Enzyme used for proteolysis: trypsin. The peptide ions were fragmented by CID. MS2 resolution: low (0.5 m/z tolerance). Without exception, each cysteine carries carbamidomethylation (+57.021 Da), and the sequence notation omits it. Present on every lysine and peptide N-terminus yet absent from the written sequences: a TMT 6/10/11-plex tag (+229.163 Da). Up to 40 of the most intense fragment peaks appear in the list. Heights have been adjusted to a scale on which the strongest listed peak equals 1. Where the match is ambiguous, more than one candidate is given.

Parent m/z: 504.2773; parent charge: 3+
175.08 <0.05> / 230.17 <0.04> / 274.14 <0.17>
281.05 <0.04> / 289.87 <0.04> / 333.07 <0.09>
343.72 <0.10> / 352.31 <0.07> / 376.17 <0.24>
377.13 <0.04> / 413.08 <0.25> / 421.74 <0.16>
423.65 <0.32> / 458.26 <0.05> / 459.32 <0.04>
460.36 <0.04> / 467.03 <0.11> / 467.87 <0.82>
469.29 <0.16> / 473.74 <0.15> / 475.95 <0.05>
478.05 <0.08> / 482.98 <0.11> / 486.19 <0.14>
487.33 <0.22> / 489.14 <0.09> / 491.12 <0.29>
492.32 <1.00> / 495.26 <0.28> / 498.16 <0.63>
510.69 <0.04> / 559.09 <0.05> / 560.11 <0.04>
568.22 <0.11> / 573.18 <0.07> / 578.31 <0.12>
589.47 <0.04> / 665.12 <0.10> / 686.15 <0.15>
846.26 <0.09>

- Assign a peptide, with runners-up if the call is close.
  ETILCSSDK
Certainty: 99%
Other contenders: n/a

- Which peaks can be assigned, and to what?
  - 376.17: y1 +K
- 491.12: y2 +D
- 578.31: y3 +S
- 665.12: y4 +S
- 333.07: y4^2
- 413.08: y5^2 +C
- 573.18: b3 +ETI
- 686.15: b4 +L
- 343.72: b4^2
- 846.26: b5 +C
- 423.65: b5^2
- 467.03: b6^2 +S
- 510.69: b7^2 +S
- 458.26: b6-H2O^2
- 559.09: b8-H2O^2
- 498.16: precursor-H2O^3
- 377.13: y1 13C